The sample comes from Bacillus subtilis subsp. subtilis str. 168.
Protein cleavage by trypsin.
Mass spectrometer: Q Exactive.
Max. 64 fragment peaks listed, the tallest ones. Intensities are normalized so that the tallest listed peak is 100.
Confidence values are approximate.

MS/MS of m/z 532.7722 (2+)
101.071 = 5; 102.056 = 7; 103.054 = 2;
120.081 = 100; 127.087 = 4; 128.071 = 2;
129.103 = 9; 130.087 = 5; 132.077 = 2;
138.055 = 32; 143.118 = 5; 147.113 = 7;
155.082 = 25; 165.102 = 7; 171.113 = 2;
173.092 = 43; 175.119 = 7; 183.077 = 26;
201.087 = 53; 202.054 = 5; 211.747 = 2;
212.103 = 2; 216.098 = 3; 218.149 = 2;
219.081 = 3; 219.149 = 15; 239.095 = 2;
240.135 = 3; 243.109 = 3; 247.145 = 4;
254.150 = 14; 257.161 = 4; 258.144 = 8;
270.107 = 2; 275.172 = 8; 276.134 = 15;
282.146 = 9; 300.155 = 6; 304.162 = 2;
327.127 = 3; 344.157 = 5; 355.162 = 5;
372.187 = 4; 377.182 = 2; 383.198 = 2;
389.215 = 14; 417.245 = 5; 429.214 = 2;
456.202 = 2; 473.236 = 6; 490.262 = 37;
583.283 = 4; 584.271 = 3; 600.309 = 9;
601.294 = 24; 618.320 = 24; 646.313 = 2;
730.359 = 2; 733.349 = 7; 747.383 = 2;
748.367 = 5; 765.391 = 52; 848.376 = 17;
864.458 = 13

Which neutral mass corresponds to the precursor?
The value is 1063.530 Da, the product of (m/z − 1.00728) and 2.

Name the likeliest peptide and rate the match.
EAVFQTNQK, probability 0.99

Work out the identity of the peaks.
Q immonium 101.071
a1 102.056
F immonium 120.081
y1-H2O 129.103
y1-NH3 130.087
internal AV-CO 143.118
y1 147.113
internal AV 171.113
a2 173.092
b2-H2O 183.077
b2 201.087
internal TN 216.098
internal VF-CO 219.149
internal NQ 243.109
internal VF 247.145
y2-H2O 257.161
y2-NH3 258.144
y2 275.172
internal FQ 276.134
b3-H2O 282.146
b3 300.155
internal QTN 344.157
y3-NH3 372.187
internal FQT 377.182
y6++ 383.198
y3 389.215
b4-H2O 429.214
y4-NH3 473.236
y4 490.262
y5-H2O 600.309
y5-NH3 601.294
y5 618.320
y6-H2O 747.383
y6-NH3 748.367
y6 765.391
y7 864.458

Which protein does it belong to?
Isochorismate synthase MenF (menF, P23973), residues 73 to 81.

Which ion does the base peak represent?
m/z 120.081: F immonium, the immonium ion of phenylalanine.

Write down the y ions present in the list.
y1, y2, y3, y4, y5, y6 and y7.

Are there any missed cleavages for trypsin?
Missed sites: 0.